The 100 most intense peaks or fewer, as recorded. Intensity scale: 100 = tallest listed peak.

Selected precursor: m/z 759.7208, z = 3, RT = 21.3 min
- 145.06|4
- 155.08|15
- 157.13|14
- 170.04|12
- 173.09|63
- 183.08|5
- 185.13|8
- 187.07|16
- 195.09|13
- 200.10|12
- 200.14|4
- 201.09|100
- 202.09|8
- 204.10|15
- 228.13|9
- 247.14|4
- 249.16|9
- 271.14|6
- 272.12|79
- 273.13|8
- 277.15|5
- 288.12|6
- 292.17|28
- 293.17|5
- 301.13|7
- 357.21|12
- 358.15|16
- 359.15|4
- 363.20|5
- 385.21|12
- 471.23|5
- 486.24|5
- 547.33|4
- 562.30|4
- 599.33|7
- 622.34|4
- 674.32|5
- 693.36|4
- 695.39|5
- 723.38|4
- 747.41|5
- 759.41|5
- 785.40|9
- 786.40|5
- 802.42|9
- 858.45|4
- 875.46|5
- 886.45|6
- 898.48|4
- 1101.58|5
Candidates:
1. AEAIYKAQAETGEIKGHYLNA	90%
Formula: C101H157N27O33; Mass error: -1.4 ppm; Explained intensity: 86%; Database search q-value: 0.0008; Measured neutral mass: 2276.141 Da
Ion assignments: int(AI-CO) 157.13, a2 173.09, b2-H2O 183.08, int(AI) 185.13, y2-NH3 187.07, int(GH) 195.09, int(AQ) 200.10, int(KA) 200.14, b2 201.09, b2 isotope 202.09, y2 204.10, int(LN) 228.13, int(IY-CO) 249.16, int(AQA) 271.14, b3 272.12, b3 isotope 273.13, int(IY) 277.15, int(ETG) 288.12, int(YK) 292.17, int(YK) isotope 293.17, int(HY) 301.13, a4 357.21, int(GHY) 358.15, int(AETG) 359.15, int(YKA) 363.20, b4 385.21, int(GHYL) 471.23, int(KGHY) 486.24, y6 674.32, b7 747.41, y7-NH3 785.40, y7-NH3 isotope 786.40, y7 802.42, b8 875.46, y8-NH3 898.48, y10 1101.58

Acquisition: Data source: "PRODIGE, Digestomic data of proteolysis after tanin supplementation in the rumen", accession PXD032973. Sample species: Medicago x varia. No protease digestion was performed before the peptides were measured.